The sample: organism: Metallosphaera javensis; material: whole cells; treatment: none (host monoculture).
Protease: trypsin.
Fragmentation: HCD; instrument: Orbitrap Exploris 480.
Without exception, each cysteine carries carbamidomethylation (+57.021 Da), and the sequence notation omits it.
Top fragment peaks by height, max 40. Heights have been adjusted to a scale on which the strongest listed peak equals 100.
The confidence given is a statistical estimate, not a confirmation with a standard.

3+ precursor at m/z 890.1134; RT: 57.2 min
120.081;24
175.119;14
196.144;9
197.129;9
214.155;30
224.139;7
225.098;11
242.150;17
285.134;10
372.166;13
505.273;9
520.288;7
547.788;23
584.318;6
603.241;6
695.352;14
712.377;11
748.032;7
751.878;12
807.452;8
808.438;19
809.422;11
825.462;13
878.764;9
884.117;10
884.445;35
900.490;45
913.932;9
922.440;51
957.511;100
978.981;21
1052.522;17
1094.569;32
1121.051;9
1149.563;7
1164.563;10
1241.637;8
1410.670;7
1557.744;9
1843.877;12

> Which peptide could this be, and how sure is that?
1. QIVSHFLPEDFNFHGPANISSGVR: confident, 99%

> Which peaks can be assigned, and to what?
- 175.119: y1
- 505.273: y5
- 900.490: y9
- 957.511: y10
- 1094.569: y11
- 547.788: y11++
- 1241.637: y12
- 751.878: y14++
- 1843.877: y17
- 922.440: y17++
- 978.981: y18++
- 1052.522: y19++
- 1121.051: y20++
- 1164.563: y21++
- 242.150: b2
- 712.377: b6
- 825.462: b7
- 913.932: y17-NH3++
- 224.139: b2-H2O
- 695.352: b6-NH3
- 807.452: b7-H2O
- 808.438: b7-NH3
- 1149.563: b10-NH3
- 1410.670: b12-NH3
- 1557.744: b13-NH3
- 214.155: a2
- 884.117: precursor-H2O+++
- 884.445: precursor-NH3+++
- 225.098: int. SH
- 285.134: int. HF
- 372.166: int. SHF
- 603.241: int. PEDFN
- 120.081: imm F

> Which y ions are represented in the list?
y1, y5, y9, y10, y11, y12, y14, y17, y18, y19, y20 and y21.

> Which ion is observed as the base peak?
The peak at m/z 957.511 belongs to y10, i.e. the last 10 residues (GPANISSGVR), charge 1+.

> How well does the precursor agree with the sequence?
The theoretical value, m/z 890.1137, yields a relative error of -0.4 ppm.